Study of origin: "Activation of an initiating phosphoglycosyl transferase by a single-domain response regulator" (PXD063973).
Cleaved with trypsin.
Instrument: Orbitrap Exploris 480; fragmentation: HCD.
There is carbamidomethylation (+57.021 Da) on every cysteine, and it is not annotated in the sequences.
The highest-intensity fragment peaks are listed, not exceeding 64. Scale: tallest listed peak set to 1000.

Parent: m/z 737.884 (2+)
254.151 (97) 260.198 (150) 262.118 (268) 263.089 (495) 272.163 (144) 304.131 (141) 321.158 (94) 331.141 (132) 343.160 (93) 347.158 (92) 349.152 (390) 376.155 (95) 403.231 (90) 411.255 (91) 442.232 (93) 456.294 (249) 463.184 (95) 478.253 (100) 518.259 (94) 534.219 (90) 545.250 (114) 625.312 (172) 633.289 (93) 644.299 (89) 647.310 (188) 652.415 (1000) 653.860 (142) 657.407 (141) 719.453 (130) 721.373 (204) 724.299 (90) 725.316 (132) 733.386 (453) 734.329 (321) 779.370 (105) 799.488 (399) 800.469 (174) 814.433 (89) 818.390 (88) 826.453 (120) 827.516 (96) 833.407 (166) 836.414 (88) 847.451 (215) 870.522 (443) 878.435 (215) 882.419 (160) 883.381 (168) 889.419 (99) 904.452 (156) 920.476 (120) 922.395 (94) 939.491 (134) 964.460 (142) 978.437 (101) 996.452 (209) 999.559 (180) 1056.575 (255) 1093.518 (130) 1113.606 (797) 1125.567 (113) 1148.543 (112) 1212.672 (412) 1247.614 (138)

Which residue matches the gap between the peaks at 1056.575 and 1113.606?
The interval measures 57.031 and matches glycine (G), residue mass 57.021.

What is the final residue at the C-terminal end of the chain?
R, that is, arginine.

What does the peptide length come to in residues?
It has 14 residues.

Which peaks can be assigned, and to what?
456.294 is y4; 652.415 is y6 +PV; 799.488 is y7 +F; 870.522 is y8 +A; 999.559 is y9 +E; 1056.575 is y10 +G; 1113.606 is y11 +G; 1212.672 is y12 +V; 263.089 is b2 +MM; 343.160 is VGGE internal

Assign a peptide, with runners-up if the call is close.
MMVGGEAFPVPLAR, probability 99%

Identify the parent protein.
Non-ribosomal peptide synthetase (MXAN_2796, Q1D8L0), residues 1208 to 1221.

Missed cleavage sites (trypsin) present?
There are none.

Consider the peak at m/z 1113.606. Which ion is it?
The peak at m/z 1113.606 is assigned to y11, which represents the last 11 residues (GGEAFPVPLAR), charge 1+.

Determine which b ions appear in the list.
b2.